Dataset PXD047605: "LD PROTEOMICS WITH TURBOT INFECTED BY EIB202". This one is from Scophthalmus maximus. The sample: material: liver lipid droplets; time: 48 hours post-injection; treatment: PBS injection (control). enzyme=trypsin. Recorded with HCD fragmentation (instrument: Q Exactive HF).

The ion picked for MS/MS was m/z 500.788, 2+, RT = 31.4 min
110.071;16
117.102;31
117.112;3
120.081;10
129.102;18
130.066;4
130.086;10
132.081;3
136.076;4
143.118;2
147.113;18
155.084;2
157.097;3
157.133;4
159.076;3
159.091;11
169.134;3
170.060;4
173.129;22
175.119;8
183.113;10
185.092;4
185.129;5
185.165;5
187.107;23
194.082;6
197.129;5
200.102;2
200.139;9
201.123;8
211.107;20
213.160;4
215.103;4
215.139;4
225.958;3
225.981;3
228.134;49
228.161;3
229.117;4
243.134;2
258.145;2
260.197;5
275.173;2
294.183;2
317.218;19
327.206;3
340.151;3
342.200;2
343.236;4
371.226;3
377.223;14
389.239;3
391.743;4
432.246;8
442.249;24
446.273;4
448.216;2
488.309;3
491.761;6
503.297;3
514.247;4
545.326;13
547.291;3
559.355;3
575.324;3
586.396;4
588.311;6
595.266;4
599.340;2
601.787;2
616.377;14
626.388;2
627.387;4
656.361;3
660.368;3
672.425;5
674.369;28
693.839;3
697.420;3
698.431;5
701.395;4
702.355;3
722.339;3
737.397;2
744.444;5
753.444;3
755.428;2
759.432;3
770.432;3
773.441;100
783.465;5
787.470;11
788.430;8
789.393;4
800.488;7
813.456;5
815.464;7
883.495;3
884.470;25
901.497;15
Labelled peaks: 147.113: y1; 260.197: y2; 317.218: y3; 432.246: y4; 545.326: y5; 674.369: y6; 773.441: y7; 901.497: y8; 228.134: b2; 327.206: b3; 129.102: y1-H2O; 130.086: y1-NH3; 656.361: y6-H2O; 755.428: y7-H2O; 883.495: y8-H2O; 884.470: y8-NH3; 442.249: y8-H2O++; 211.107: b2-NH3; 200.139: a2; 201.123: int. VE-CO; 215.139: int. EL-CO; 229.117: int. VE; 243.134: int. EL; 342.200: int. VEL
Candidate peptides:
1. VQVELDGLK (99%)
Modifications: none; Molecular formula: C44H77N11O15; Share of listed intensity explained: 49%; Bonds covered: 8 of 8; Neutral mass: 999.561 Da; Stretches of unproven order: none